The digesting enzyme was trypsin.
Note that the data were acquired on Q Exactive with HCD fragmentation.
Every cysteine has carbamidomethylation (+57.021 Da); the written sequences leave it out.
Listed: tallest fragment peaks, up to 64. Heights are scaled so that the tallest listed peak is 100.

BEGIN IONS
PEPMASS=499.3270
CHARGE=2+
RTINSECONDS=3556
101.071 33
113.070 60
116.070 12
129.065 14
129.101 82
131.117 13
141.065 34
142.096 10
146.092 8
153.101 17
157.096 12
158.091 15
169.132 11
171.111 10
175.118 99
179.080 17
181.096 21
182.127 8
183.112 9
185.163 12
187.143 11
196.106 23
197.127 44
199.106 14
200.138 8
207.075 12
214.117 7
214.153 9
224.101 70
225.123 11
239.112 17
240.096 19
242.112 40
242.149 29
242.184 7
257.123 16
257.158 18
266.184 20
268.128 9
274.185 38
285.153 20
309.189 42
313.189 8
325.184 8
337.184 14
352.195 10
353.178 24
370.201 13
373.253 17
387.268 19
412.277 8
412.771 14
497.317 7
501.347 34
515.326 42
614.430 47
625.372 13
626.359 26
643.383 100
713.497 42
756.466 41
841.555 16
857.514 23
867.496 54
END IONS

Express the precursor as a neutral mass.
Using (m/z − 1.00728) × 2, the mass is 996.639 Da.

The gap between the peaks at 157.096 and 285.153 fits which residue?
Taking the difference yields 128.057, in agreement with glutamine (Q), residue mass 128.059.

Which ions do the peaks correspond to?
175.118  y(1) +R
274.185  y(2) +V
373.253  y(3) +V
501.347  y(4) +K
614.430  y(5) +I
713.497  y(6) +V
841.555  y(7) +Q
157.096  b(1) +(+43.01)-I
285.153  b(2) +Q
158.091  y(1)-NH3
412.771  y(7)-NH3(2+)
268.128  b(2)-NH3
129.101  a(1)
257.158  a(2)
101.071  Imm-Q

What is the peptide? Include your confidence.
- (+43.01)-IQVIKVVR (good)